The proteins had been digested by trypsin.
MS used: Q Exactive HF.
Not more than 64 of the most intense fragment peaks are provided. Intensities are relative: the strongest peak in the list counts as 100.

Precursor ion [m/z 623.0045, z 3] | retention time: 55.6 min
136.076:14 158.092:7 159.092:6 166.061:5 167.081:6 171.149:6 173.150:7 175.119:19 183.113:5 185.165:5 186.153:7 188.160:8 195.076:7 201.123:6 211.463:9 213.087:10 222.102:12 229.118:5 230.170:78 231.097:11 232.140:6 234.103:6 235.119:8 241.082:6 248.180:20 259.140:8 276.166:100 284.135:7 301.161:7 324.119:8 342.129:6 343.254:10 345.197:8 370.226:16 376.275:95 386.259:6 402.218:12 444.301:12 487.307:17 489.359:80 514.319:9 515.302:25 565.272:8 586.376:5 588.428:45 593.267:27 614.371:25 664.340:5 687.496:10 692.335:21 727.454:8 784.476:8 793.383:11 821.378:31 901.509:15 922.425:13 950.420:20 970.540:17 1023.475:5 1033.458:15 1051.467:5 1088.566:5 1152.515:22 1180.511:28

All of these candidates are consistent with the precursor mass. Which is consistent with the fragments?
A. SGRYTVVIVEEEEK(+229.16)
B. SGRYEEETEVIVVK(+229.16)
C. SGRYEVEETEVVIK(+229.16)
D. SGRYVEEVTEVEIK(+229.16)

(C)

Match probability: 99%
Annotated peaks:
- 376.275: y1
- 489.359: y2
- 230.170: intact tag
- 588.428: y3
- 821.378: b7
- 1180.511: b10
- 593.267: b5
- 515.302: y7-NH3 2+
- 1152.515: a10
- 692.335: b6
- 950.420: b8
- 1033.458: b9-H2O
- 136.076: imm(Y)
- 922.425: a8
- 231.097: int ET
- 793.383: a7
- 213.087: int ET-H2O
- 687.496: y4
- 565.272: a5
- 284.135: b3-NH3
- 301.161: b3
- 201.123: int EV-CO
- 229.118: int EV
- 664.340: a6
- 1023.475: a9
- 1051.467: b9